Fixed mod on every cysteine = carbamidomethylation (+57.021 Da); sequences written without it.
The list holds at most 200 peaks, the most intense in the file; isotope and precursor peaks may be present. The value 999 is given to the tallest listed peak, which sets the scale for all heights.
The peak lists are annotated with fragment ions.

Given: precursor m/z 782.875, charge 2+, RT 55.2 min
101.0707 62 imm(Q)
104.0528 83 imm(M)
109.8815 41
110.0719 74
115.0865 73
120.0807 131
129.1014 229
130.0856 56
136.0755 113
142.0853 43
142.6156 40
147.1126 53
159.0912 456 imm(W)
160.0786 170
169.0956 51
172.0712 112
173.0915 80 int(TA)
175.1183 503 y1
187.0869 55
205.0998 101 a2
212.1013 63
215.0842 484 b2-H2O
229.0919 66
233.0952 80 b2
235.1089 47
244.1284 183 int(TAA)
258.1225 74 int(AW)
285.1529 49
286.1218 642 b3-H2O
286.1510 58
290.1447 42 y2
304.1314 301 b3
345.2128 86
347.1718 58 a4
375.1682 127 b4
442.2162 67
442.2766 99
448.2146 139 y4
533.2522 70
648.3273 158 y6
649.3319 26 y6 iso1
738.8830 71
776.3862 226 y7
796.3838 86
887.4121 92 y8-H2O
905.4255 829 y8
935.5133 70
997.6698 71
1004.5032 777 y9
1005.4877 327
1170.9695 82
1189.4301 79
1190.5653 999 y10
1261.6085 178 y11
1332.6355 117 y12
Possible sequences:
1. MTAAWVEQSIGTDR, 0.99
Elemental formula: C66H105N19O23S
Calculated monoisotopic mass: 1563.7351 Da
Backbone bonds with an ion: 10 of 13
Protein match: FAD-binding PCMH-type domain-containing protein (HMPREF9195_01991, A0AA87NL15)
Order not fixed by the main ion series: M1-T2, S9-I10, G11-T12

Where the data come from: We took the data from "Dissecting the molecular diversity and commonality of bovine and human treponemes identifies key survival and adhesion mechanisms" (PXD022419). Experimental condition: material: cell pellet. Digestion was done with trypsin. Instrument | Q Exactive.